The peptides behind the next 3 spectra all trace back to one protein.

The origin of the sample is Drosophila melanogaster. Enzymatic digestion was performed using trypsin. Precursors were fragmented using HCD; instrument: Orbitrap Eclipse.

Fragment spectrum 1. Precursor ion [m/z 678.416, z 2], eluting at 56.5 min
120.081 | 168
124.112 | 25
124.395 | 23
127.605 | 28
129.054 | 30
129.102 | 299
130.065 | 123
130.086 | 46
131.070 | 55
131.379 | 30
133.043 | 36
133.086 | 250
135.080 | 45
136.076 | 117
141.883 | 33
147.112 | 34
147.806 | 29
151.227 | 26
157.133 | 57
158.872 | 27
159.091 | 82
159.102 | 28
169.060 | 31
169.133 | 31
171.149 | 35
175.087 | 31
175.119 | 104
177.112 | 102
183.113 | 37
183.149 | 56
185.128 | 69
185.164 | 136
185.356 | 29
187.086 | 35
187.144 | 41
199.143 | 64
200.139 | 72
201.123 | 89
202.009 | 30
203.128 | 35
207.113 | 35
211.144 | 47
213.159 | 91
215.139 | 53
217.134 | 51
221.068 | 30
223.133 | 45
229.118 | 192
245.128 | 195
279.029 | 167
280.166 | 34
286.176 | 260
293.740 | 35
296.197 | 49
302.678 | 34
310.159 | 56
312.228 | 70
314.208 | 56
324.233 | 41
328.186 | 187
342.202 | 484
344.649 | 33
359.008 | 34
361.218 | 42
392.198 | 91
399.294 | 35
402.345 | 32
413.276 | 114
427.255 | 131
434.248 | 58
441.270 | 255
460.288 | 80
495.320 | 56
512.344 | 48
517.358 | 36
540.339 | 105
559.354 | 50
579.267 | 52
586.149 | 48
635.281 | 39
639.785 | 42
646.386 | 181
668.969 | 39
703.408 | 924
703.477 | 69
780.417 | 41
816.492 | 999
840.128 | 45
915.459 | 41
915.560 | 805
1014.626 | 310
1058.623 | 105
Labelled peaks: 171.15 (internal VV-CO) | 175.12 (y1) | 185.16 (internal IV-CO) | 199.14 (internal VV) | 201.12 (a2) | 213.16 (internal IV) | 229.12 (b2) | 286.18 (internal SVV) | 312.23 (internal IVV) | 314.21 (a3) | 328.19 (internal DIV) | 342.20 (b3) | 361.22 (y3) | 413.28 (a4) | 427.26 (internal DIVV) | 441.27 (b4) | 460.29 (y4) | 512.34 (a5) | 540.34 (b5) | 559.35 (y5) | 646.39 (y6) | 703.41 (y7) | 816.49 (y8) | 915.56 (y9) | 1014.63 (y10)
Sequence: LDIVVIGSVVVSR
ID confidence: 99%
Other candidates: none close

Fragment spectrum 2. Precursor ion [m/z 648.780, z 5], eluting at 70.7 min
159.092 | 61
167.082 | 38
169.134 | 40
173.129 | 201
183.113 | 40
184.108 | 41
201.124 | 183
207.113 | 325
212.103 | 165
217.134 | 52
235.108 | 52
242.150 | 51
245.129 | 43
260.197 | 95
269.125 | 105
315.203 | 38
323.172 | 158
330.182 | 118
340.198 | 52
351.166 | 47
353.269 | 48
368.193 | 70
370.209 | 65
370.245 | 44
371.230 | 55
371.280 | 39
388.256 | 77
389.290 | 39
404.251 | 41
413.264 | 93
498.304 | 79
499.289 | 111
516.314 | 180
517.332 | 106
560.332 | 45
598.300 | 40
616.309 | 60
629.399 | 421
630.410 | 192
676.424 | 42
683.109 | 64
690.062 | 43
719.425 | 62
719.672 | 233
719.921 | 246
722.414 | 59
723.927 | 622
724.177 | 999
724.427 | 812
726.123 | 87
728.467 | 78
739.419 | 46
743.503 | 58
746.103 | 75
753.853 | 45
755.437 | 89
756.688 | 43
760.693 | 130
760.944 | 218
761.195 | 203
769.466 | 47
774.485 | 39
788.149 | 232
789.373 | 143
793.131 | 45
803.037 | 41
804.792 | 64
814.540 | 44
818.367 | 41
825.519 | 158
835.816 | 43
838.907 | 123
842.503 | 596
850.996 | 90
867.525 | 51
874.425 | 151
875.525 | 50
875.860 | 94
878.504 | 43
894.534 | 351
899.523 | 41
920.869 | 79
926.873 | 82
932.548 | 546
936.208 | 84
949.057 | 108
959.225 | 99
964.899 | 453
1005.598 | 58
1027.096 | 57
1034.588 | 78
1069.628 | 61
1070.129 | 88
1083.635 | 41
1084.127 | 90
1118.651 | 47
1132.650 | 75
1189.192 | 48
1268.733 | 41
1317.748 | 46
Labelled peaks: 159.09 (imm. W) | 173.13 (a2) | 183.11 (b2-H2O) | 201.12 (b2) | 260.20 (y2) | 269.13 (internal PNG) | 315.20 (y5²⁺) | 330.18 (b3-H2O) | 368.19 (internal PNGV) | 370.21 (internal LQQ) | 370.25 (y3-H2O) | 371.23 (y3-NH3) | 388.26 (y3) | 413.26 (y7²⁺) | 498.30 (y4-H2O) | 499.29 (y4-NH3) | 516.31 (y4) | 598.30 (b6-H2O) | 616.31 (b6) | 629.40 (y5) | 683.11 (y17³⁺) | 726.12 (y18³⁺) | 728.47 (y6) | 788.15 (y19³⁺) | 803.04 (y13²⁺) | 825.52 (y7) | 842.50 (y20³⁺) | 875.53 (y21³⁺) | 875.86 (y21³⁺ M+1) | 894.53 (y22³⁺) | 932.55 (y23³⁺) | 964.90 (y24³⁺)
Sequence: LSFPNGVYWELLSERRLKILPVLQQLK
ID confidence: 99%
Other candidates: none close

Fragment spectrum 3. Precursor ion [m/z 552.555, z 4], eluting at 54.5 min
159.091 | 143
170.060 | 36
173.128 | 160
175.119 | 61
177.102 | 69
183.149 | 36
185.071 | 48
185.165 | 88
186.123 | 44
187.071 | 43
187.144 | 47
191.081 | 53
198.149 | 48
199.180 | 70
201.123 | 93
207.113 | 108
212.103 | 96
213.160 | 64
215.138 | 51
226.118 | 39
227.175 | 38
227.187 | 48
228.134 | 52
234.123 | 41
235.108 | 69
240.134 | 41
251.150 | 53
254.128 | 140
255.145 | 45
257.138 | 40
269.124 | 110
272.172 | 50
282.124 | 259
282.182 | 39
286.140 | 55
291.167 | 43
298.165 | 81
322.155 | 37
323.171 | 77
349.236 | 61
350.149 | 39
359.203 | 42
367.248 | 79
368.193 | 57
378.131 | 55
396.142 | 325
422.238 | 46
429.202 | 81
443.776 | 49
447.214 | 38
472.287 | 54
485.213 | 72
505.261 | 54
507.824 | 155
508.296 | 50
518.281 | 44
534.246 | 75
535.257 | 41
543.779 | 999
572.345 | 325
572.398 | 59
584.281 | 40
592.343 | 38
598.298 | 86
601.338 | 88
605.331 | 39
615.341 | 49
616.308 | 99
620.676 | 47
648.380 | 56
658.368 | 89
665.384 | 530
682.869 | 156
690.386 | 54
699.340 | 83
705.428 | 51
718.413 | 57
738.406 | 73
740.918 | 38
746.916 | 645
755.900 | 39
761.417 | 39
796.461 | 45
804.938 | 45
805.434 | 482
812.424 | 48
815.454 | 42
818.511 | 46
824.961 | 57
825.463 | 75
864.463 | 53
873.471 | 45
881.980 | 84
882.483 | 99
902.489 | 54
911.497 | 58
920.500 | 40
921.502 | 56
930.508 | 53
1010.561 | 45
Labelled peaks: 159.09 (imm. W) | 173.13 (a2) | 201.12 (b2) | 269.12 (internal PNG) | 368.19 (internal PNGV) | 507.82 (y8²⁺) | 572.35 (y9²⁺) | 572.40 (y4) | 598.30 (b6-H2O) | 616.31 (b6) | 620.68 (y15³⁺) | 665.38 (y10²⁺) | 738.41 (y11-NH3²⁺) | 746.92 (y11²⁺) | 824.96 (y13²⁺) | 825.46 (y13²⁺ M+1) | 873.47 (y14-NH3²⁺) | 881.98 (y14²⁺) | 882.48 (y14²⁺ M+1) | 921.50 (y15-H2O²⁺) | 930.51 (y15²⁺)
Sequence: LSFPNGVYWELLSERRLK
ID confidence: 99%
Other candidates: none close
Probably mixed in: DAVLLIFANK (2+), giving 187.07 (b2) | 286.14 (b3) | 592.34 (y5) | 705.43 (y6) | 818.51 (y7)

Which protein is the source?
LD30155p (lost, Q9VN21).

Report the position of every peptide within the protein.
LDIVVIGSVVVSR (158-170), LSFPNGVYWELLSERRLK (242-259), LSFPNGVYWELLSERRLKILPVLQQLK (242-268).

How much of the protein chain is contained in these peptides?
7% (40 of 545 residues).